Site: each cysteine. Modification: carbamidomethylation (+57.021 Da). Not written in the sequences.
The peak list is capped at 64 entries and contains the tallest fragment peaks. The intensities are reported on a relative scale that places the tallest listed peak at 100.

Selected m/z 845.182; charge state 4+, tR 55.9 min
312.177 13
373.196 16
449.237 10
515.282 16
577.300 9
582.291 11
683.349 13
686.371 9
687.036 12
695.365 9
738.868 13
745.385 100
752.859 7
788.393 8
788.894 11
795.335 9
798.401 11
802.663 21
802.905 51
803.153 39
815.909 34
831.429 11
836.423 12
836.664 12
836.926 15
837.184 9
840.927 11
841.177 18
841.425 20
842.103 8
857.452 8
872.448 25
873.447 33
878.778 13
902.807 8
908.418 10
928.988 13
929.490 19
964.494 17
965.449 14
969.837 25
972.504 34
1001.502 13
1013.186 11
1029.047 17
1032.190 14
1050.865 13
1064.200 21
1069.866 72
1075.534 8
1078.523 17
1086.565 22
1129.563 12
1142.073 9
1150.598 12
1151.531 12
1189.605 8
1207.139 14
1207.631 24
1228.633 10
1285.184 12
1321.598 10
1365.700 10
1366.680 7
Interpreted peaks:
ion	m/z
y2	312.177
y6^2	373.196
y3	449.237
y4	577.300
y11^2	683.349
y17^3	686.371
y12-NH3^2	738.868
y6	745.385
b17-NH3^2	752.859
y13^2	815.909
precursor-NH3^4	840.927
precursor-NH3^4 iso1	841.177
precursor-NH3^4 iso2	841.425
y14^2	872.448
y7	873.447
y23^3	902.807
y15^2	928.988
y15^2 iso1	929.490
b12	965.449
y26^3	969.837
y16^2	972.504
y8	1001.502
y17^2	1029.047
y29^3	1050.865
y30^3	1069.866
b22^2	1075.534
b13	1078.523
y18^2	1086.565
y9	1129.563
y19-NH3^2	1142.073
y19^2	1150.598
y20^2	1207.139
y20^2 iso1	1207.631
y10	1228.633
y22^2	1285.184
b15	1321.598
y11	1365.700
Ranked matches: {"GLGGGEGGSHGVIQDLSILHQHVQQQPAQHHR": "99%"}
Modifications: none
Formula: C143H225N51O45
Calculated monoisotopic mass: 3376.6886 Da
Matched intensity: 65%
Backbone bonds with an ion: 22 of 31
From protein: Zinc finger protein 281 (ZNF281, Q9Y2X9)
Position in protein: 162-193

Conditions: The sample is from Homo sapiens. For these spectra the fragmentation method was HCD.